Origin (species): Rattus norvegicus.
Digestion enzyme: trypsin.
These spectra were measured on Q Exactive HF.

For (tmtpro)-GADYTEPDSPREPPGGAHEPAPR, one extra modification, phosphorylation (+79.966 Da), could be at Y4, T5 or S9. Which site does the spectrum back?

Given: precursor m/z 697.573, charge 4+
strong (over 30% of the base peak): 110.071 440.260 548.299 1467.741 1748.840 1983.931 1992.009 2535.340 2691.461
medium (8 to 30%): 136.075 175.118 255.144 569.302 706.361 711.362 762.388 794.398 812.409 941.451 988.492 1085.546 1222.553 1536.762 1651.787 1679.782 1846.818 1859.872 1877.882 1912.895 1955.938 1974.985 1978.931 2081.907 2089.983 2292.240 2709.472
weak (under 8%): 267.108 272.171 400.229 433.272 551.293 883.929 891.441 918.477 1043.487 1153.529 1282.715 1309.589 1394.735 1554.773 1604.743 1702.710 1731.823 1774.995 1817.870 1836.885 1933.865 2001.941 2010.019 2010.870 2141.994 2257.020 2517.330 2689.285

The position is S9, as in (tmtpro)-GADYTEPDS(ph)PREPPGGAHEPAPR. A modification at S9 accounts for b(5) at 812.409, b(6) at 941.451 and y(17) at 1846.818, whereas one at T5 does not. The signal assigned to b(4) at 711.362, b(5) at 812.409 and b(6) at 941.451 is compatible with S9 and not with Y4.

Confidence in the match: 99%
Fragment assignments: 175.12 y(1), 272.17 y(2), 440.26 y(4), 569.30 y(5), 706.36 y(6), 891.44 y(9), 988.49 y(10), 1085.55 y(11), 1467.74 y(14), 1846.82 y(17), 433.27 b(2), 548.30 b(3), 711.36 b(4), 812.41 b(5), 941.45 b(6), 1153.53 b(8), 1702.71 b(12), 2010.87 b(16), 2081.91 b(17), 255.14 y(2)-NH3, 551.29 y(5)-H2O, 1536.76 y(15)-H3PO4, 1651.79 y(16)-H3PO4, 1748.84 y(17)-H3PO4, 1877.88 y(18)-H3PO4, 1978.93 y(19)-H3PO4, 2141.99 y(20)-H3PO4, 2257.02 y(21)-H3PO4, 794.40 b(5)-H2O, 1222.55 b(9)-H3PO4, 1604.74 b(12)-H3PO4, 1912.90 b(16)-H3PO4, 1983.93 b(17)-H3PO4, 267.11 internal HE, 110.07 Imm-H, 136.08 Imm-Y